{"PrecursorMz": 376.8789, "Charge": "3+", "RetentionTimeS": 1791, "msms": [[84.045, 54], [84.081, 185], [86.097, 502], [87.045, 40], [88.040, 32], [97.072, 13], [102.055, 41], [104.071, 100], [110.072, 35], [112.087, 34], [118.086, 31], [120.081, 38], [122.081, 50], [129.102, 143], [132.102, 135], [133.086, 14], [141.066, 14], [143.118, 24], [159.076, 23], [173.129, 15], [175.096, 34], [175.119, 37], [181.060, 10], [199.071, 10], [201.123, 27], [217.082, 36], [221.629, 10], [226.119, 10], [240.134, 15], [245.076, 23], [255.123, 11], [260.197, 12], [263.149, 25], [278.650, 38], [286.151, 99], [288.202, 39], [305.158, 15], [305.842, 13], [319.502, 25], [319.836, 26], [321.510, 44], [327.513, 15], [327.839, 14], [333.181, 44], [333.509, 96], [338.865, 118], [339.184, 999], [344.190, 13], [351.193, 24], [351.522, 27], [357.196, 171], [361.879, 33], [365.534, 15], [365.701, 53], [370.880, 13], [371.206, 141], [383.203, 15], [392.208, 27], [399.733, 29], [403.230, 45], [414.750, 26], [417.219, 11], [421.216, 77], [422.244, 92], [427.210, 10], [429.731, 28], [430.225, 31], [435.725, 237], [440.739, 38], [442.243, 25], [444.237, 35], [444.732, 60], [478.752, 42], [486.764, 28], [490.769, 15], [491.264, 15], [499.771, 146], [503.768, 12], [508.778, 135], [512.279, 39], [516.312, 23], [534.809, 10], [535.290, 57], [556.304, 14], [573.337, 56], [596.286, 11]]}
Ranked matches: {"RENRGLDRL": "99%"}
Elemental formula: C45H81N19O15 | Intensity explained: 28% | Cleavages seen: 7 of 8 | From protein: Hexokinase-1 (HK1, P19367) | Species: Homo sapiens | Precursor neutral mass: 1127.615 Da | Order taken from the database: N3-R4
Labelled peaks:
- immonium E-18, 84.045
- immonium L/I, 86.097
- immonium D, 88.040
- immonium E, 102.055
- immonium R-17, 112.087
- y1, 132.102
- b4(2+), 278.650
- b2, 286.151
- y2, 288.202
- precursor-18(3+), 370.880
- precursor-17(3+), 371.206
- y3, 403.230
- b7(2+), 421.216
- y7(2+), 422.244
- int(RGLD), 442.243
- y8(2+), 486.764
- y4, 516.312
- y5, 573.337
- b5-17, 596.286

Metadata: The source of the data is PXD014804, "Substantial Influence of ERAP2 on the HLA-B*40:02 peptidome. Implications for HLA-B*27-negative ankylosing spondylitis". The sample was sourced from Homo sapiens. Recorded for this sample: strain: HMy2.C1R transfected with HLA-B*40:02; material: B lymphoblastoid cells; extract: HLA class I-bound peptides (W6/32 immunoaffinity, acid elution). A protease was not used on the sample before the peptides were measured. The measurements used Q Exactive as the mass spectrometer and HCD for fragmentation.